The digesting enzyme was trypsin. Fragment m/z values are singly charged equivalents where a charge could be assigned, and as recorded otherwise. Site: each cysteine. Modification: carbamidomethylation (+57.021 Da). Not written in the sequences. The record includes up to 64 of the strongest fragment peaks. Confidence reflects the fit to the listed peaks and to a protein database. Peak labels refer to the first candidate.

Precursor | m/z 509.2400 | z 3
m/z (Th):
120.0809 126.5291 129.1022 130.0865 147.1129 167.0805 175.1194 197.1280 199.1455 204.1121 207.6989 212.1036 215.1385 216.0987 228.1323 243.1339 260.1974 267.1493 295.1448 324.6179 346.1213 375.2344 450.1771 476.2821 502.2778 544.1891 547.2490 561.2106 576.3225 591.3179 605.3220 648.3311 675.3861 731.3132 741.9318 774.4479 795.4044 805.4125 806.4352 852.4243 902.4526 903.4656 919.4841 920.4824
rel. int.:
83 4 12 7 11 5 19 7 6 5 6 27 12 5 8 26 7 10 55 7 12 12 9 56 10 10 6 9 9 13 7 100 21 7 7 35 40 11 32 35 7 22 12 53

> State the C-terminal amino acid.
Arginine, symbol R.

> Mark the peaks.
imm(F) 120.0809
y1 175.1194
b2 216.0987
internal-CGQ 346.1213
y3 375.2344
y4 476.2821
b5-NH3 544.1891
b5 561.2106
y5 591.3179
y6 648.3311
b7 731.3132
y7 795.4044
y8 852.4243

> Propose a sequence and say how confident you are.
NTCGQLGFGDTVTR
Confidence: 0.99